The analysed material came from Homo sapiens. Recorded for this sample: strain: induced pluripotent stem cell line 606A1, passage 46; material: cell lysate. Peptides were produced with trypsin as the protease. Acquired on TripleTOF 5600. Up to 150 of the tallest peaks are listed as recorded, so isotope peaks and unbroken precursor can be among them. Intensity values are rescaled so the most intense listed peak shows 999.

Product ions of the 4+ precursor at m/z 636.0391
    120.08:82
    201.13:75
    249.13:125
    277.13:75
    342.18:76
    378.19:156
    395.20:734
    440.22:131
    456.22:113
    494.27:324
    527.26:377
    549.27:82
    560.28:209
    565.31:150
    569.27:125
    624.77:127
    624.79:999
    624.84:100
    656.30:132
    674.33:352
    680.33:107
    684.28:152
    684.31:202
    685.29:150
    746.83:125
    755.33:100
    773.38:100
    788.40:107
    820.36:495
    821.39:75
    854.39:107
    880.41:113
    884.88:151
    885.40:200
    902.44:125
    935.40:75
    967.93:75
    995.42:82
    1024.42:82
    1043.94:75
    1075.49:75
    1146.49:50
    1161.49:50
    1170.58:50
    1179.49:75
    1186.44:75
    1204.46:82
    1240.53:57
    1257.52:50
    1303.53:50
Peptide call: GGPPFAFVEFEDPRDAEDAVYGR
Estimated confidence: almost certain
Next best: none close
Chemical formula: C115H161N29O37
Mass error: -13.2 ppm
Matched intensity: 59%
Backbone bonds with an ion: 13 of 22
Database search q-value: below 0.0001
From protein: Serine/arginine-rich splicing factor 1 (SRSF1, Q07955)
Organism: Homo sapiens
Observed mass: 2540.127 Da
Residues the ladder does not order: G1-F5, E11-D12, P13-R14, A16-E17, Y21-R23
Explained peaks:
395.20	y3
494.27	y4
565.31	y5
680.33	y6
880.41	y8
995.42	y9
624.79	y11 2+
746.83	y13 2+
820.36	y14 2+
884.88	y15 2+
456.22	b5
527.26	b6
674.33	b7
902.44	b9
1146.49	b21-H2O 2+
440.22	internal-PRDA
569.27	internal-PRDAE
120.08	imm(F)